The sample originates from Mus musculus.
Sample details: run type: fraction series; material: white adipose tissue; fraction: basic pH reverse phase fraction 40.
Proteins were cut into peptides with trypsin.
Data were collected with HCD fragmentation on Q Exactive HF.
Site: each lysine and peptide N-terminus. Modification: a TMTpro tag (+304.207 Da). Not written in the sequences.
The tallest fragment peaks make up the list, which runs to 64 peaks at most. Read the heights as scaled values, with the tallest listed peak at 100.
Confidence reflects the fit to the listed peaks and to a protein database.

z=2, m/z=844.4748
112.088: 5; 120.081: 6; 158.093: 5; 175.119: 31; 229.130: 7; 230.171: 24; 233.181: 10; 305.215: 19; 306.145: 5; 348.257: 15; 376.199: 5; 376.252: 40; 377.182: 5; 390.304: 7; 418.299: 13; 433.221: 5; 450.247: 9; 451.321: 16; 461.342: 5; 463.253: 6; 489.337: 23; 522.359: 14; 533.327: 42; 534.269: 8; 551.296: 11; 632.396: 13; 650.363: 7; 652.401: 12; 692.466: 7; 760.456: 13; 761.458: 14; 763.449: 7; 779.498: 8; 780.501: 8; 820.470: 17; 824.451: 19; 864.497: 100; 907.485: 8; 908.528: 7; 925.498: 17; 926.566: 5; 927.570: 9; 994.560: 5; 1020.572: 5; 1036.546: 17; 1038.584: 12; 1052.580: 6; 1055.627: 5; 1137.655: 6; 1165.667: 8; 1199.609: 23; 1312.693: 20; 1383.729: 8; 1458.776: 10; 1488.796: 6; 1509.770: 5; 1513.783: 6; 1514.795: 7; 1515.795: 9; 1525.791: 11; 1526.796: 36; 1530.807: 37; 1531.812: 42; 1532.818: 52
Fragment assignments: {"y1": 175.119, "y4": 450.247, "y5": 551.296, "y6": 650.363, "y7": 763.449, "y8": 864.497, "y10": 1036.546, "y11": 1199.609, "y12": 1312.693, "b1": 376.252, "b2": 489.337, "b3": 652.401, "b5": 824.451, "b6": 925.498, "b7": 1038.584, "b8": 1137.655, "y1-NH3": 158.093, "y2-NH3": 229.130, "y3-NH3": 376.199, "y4-NH3": 433.221, "y5-NH3": 534.269, "b6-H2O": 907.485, "b7-H2O": 1020.572, "a1": 348.257, "a2": 461.342, "int. TGF": 306.145, "int. TGFA": 377.182, "immonium R-NH3": 112.088, "immonium F": 120.081, "tag ion": 305.215}
Top hit: ALYGDTLVTGFAR (confidence 99%)
Theoretical neutral mass: 1686.9266 Da
Precursor error: +5.0 ppm
Backbone bonds with an ion: 9 of 12
Protein match: Methylcrotonoyl-CoA carboxylase beta chain, mitochondrial (Mccc2, Q3ULD5)
Position in protein: 349-361
Species: Mus musculus
Neutral mass: 1686.935 Da
Likely interfering peptide: LDVQFSGLAK/2 at m/z 843.51, with y1 451.321, y2 522.359, b2 533.327, b3 632.396, y4 692.466, b4 760.456, y5 779.498, y6 926.566, b6 994.560